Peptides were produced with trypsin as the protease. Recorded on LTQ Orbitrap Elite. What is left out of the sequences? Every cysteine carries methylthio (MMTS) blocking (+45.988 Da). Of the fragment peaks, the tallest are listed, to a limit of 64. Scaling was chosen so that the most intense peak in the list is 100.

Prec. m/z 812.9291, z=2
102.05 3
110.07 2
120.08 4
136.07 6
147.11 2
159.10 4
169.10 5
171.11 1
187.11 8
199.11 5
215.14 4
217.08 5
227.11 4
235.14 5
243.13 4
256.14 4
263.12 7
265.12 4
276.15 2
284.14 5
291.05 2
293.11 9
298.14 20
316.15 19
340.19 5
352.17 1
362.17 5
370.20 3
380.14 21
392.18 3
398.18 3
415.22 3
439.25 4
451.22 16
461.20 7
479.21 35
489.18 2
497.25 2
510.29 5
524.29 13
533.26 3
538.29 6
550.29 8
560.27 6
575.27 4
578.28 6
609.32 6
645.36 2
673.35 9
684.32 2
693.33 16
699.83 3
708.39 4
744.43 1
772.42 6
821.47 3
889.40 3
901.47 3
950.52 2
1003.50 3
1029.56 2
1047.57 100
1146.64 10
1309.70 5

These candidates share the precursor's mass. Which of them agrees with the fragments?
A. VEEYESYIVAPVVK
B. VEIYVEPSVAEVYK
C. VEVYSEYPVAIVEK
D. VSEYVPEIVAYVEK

Selected: D, VSEYVPEIVAYVEK. Matching b and y ions: 1 for A, 4 for B, 4 for C and 14 for D.

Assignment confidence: very high
Matched peaks: y9+ 1047.57, b4+ 479.21, int(SEY) 380.14, b3-H2O+ 298.14, b3+ 316.15, a4+ 451.22, y9++ 524.29, y10+ 1146.64, int(PEIVAY) 673.35, int(EY) 293.11, a5+ 550.29, b2+ 187.11, b4-H2O+ 461.20, y5+ 609.32, b5-H2O+ 560.27, b5+ 578.28, y4+ 538.29, imm. Y 136.07, int(PEIVA) 510.29, int(PEI) 340.19, int(SE) 217.08, y11+ 1309.70, b2-H2O+ 169.10, int(VPEI) 439.25, y6+ 708.39, int(EY-CO) 265.12, int(EYV) 392.18, y7+ 821.47, imm. E 102.05, y1+ 147.11, y8+ 950.52, y9-H2O+ 1029.56, int(VA) 171.11